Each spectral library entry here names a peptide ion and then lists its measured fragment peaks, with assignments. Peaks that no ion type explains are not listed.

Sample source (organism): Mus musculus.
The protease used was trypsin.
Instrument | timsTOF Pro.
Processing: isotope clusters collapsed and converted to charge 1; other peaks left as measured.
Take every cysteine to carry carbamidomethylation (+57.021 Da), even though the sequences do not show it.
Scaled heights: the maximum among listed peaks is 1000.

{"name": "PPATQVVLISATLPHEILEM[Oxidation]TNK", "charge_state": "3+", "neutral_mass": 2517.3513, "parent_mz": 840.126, "peaks": [[477.247, 10, "b5-H2O"], [497.272, 11, "int. PATQV"], [565.777, 12, "y9^2+"], [594.323, 33, "b6"], [638.282, 13, "y5"], [693.391, 42, "b7"], [751.363, 20, "y6"], [919.558, 30, "b9"], [988.581, 30, "b10-H2O"], [993.489, 17, "y8"], [1006.591, 15, "b10"], [1059.617, 37, "b11-H2O"], [1077.631, 11, "b11"], [1160.663, 41, "b12-H2O"], [1163.604, 31, "y10-CH4SO"], [1178.673, 30, "b12"], [1227.600, 168, "y10"], [1273.751, 30, "b13-H2O"], [1340.690, 12, "y11"], [1525.863, 15, "b15"], [1654.907, 22, "b16"], [1767.996, 13, "b17"], [1825.965, 15, "y16"], [2421.299, 37, "y22"], [2518.352, 1000, "precursor"]]}
Est. probability: 99%